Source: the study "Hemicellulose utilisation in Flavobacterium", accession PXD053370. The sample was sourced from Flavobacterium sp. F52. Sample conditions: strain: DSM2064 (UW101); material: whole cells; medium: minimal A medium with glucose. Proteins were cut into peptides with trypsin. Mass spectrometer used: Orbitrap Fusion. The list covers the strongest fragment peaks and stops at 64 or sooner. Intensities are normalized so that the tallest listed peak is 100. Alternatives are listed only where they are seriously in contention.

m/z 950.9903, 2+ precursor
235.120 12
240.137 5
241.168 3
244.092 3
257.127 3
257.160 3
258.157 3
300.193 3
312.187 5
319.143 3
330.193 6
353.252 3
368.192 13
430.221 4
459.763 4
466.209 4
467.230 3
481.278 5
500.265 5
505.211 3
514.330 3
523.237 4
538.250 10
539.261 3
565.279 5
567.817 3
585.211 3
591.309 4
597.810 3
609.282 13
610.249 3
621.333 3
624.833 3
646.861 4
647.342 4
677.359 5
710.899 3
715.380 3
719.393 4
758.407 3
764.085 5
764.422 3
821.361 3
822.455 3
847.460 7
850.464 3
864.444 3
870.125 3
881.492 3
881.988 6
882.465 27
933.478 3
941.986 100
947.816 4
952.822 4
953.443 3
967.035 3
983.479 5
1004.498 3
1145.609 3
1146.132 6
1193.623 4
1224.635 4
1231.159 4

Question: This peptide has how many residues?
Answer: It has 17 residues.

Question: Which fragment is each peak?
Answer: {"538.250": "y4", "609.282": "y5 +A", "983.479": "y8 +QFV", "1224.635": "y11 +GLA", "882.465": "y16^2", "235.120": "b2 +HP", "677.359": "b6", "847.460": "b8 +GL", "459.763": "b9^2 +A", "1193.623": "b11 +QF", "646.861": "b12^2 +V", "330.193": "b3-H2O", "941.986": "precursor-H2O^2"}

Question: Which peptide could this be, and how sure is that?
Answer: HPLTDIGLAQFVADFEK (99%)